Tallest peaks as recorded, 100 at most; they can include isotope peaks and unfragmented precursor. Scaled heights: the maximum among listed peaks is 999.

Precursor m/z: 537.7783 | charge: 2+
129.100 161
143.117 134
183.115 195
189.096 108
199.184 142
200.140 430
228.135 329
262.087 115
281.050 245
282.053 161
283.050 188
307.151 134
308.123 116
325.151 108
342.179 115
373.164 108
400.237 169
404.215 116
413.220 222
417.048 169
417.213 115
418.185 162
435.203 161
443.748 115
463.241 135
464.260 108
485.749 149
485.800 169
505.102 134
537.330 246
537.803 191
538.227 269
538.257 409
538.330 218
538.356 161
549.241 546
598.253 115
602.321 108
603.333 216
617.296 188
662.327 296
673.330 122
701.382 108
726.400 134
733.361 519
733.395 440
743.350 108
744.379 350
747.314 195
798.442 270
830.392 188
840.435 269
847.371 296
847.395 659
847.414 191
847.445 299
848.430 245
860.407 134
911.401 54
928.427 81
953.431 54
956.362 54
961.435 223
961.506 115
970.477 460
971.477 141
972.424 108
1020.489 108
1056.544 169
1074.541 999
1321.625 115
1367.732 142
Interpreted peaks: 435.203 [y3], 549.241 [y4], 662.327 [y5], 733.361 [y6], 847.414 [y7], 228.135 [b2], 342.179 [b3], 413.220 [b4], 928.427 [b8], 830.392 [y7-NH3], 325.151 [b3-NH3], 911.401 [b8-NH3], 200.140 [a2], 1074.541 [prec]
Peptide matches:
  NLNAINQC[Carbamidomethyl]K | 99%
Elemental formula: C43H75N15O15S; Calculated monoisotopic mass: 1073.5288 Da; Precursor error: +12.3 ppm; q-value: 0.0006; Source protein: Fructose-bisphosphate aldolase (A0A0K0DUQ0); Taxon: Strongyloides stercoralis

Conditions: Biological source: Strongyloides stercoralis. Sample conditions: material: infective third-stage larvae (iL3); time: 3 days agar plate culture; extract: RapiGest SF in TEAB lysate, tryptic digest. Cleavage enzyme: trypsin. Instrument of acquisition: TripleTOF 5600.